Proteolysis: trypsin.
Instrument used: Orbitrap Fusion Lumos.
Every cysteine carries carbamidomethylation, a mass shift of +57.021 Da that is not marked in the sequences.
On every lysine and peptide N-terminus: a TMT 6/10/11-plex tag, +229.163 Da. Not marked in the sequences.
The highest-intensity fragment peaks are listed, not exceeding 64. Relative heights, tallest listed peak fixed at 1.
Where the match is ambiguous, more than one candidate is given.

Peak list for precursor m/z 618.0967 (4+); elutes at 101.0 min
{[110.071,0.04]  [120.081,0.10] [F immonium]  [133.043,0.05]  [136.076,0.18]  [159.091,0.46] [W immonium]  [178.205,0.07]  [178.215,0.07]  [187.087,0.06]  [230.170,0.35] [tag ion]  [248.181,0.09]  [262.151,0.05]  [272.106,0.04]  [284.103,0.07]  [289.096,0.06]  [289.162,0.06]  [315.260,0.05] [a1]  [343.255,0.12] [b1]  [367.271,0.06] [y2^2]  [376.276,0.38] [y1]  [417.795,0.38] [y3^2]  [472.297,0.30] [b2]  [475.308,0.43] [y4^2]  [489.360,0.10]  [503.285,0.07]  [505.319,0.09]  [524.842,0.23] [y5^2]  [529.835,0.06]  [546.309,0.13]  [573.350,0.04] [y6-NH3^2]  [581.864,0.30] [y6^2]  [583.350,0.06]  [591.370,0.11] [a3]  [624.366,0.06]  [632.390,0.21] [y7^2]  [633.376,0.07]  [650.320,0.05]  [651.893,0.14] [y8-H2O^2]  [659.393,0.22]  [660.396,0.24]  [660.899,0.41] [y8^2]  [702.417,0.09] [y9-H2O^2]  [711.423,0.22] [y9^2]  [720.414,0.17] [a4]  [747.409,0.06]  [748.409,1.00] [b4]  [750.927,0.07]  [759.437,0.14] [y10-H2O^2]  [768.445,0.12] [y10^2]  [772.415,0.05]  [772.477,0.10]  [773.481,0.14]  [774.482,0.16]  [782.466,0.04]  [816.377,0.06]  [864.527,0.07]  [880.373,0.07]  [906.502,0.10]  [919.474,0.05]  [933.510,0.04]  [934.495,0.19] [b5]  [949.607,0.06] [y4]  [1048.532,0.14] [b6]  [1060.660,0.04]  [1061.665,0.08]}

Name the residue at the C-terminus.
Lysine, written K.

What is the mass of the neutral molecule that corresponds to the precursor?
M = (m/z − 1.00728) × 4 = 2468.358 Da.

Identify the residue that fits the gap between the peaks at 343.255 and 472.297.
A gap of 129.042 fits glutamate (E), residue mass 129.043.

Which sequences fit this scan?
{"IEFEWNTGTNVDTKK": 0.99}

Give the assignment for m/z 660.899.
The ion at m/z 660.899 is y8^2, corresponding to the last 8 residues (GTNVDTKK), charge 2+.